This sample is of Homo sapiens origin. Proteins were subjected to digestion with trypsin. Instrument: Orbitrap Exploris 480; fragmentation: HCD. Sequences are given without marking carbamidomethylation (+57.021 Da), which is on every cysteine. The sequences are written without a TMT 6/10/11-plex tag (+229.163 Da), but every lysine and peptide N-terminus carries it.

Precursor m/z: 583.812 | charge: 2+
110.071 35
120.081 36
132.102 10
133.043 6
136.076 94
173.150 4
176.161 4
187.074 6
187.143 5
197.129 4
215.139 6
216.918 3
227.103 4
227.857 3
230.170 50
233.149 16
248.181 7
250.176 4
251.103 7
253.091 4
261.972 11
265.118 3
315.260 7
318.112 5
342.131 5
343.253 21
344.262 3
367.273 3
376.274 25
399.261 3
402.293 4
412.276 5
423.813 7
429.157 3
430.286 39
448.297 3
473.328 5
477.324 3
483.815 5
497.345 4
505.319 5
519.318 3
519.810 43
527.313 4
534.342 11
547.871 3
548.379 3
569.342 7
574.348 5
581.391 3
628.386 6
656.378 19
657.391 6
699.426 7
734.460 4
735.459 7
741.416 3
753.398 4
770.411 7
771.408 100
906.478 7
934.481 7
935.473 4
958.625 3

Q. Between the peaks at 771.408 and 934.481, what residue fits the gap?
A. Measured gap 163.073 versus residue mass 163.063: a match to tyrosine (Y).

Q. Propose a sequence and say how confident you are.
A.
1) LSPEDYTL	99%

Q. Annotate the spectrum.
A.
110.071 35 n/a
120.081 36 n/a
132.102 10 y1
133.043 6 n/a
136.076 94 Imm-Y
173.150 4 n/a
176.161 4 n/a
187.074 6 n/a
187.143 5 n/a
197.129 4 n/a
215.139 6 y2-H2O
216.918 3 n/a
227.103 4 int. PE
227.857 3 n/a
230.170 50 tag ion
233.149 16 y2
248.181 7 n/a
250.176 4 n/a
251.103 7 n/a
253.091 4 n/a
261.972 11 n/a
265.118 3 int. YT
315.260 7 a1
318.112 5 n/a
342.131 5 int. PED
343.253 21 b1
344.262 3 n/a
367.273 3 n/a
376.274 25 n/a
399.261 3 n/a
402.293 4 a2
412.276 5 b2-H2O
423.813 7 n/a
429.157 3 int. SPED
430.286 39 b2
448.297 3 n/a
473.328 5 n/a
477.324 3 n/a
483.815 5 n/a
497.345 4 n/a
505.319 5 n/a
519.318 3 n/a
519.810 43 n/a
527.313 4 n/a
534.342 11 n/a
547.871 3 n/a
548.379 3 n/a
569.342 7 n/a
574.348 5 n/a
581.391 3 n/a
628.386 6 a4
656.378 19 b4
657.391 6 n/a
699.426 7 n/a
734.460 4 n/a
735.459 7 n/a
741.416 3 n/a
753.398 4 b5-H2O
770.411 7 n/a
771.408 100 b5
906.478 7 a6
934.481 7 b6
935.473 4 n/a
958.625 3 n/a